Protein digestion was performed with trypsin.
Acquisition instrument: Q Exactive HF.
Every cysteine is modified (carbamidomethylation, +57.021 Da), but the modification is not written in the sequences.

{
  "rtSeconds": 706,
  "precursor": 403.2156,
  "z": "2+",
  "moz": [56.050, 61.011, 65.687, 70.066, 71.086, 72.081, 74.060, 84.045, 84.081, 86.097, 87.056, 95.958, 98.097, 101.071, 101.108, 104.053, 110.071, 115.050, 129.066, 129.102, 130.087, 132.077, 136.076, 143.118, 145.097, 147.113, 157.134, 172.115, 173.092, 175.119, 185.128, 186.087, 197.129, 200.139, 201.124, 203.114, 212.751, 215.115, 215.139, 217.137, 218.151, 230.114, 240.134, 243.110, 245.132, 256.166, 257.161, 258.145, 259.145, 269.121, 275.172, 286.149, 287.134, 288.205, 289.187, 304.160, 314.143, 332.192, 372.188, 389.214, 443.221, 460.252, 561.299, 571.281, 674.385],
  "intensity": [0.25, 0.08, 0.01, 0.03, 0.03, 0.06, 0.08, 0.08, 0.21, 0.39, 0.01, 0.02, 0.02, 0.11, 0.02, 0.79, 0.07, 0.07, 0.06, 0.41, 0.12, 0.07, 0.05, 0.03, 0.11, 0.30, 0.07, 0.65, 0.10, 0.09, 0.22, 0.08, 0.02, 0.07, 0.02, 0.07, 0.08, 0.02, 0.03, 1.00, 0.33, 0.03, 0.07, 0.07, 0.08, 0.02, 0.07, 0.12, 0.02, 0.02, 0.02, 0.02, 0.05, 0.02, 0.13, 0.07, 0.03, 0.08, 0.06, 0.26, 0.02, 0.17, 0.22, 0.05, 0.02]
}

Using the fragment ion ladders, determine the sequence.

Neutral precursor mass: 804.417 Da, from m/z 403.2156 at charge 2+.

y ions, from the C-terminus, starting at water plus a proton (19.018):
y1 147.113: +128.095 = K
y2 275.172: +128.059 = Q
y3 332.192: +57.020 = G
y4 389.214: +57.022 = G
y5 460.252: +71.038 = A
y6 561.299: +101.047 = T
y7 674.385: +113.086 = L/I
Last y ion to MH+: 131.04 = M

Match = MLTAGGQK, mass (calc.) = 804.416 Da. The steps do not tell L from I, so the letters chosen there are not shown by the ladders.

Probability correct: 99%
Fragment matches: 217.137 -> a2 | 104.053 -> imm M | 129.102 -> y1-H2O | 86.097 -> imm L/I | 147.113 -> y1 | 389.214 -> y4 | 561.299 -> y6 | 84.081 -> imm K-NH3 | 460.252 -> y5 | 258.145 -> y2-NH3 | 130.087 -> y1-NH3 | 145.097 -> internal TA-CO | 101.071 -> imm Q | 173.092 -> internal TA | 332.192 -> y3 | 186.087 -> internal GQ | 245.132 -> b2 | 84.045 -> imm Q-NH3 | 74.060 -> imm T | 115.050 -> internal GG | 243.110 -> internal GGQ | 257.161 -> y2-H2O | 372.188 -> y4-NH3 | 129.066 -> internal AG | 287.134 -> internal TAGG | 314.143 -> internal AGGQ | 215.139 -> internal LT | 230.114 -> internal TAG | 275.172 -> y2 | 674.385 -> y7 | 197.129 -> internal LT-H2O | 443.221 -> y5-NH3 | 101.108 -> imm K | 87.056 -> internal GG-CO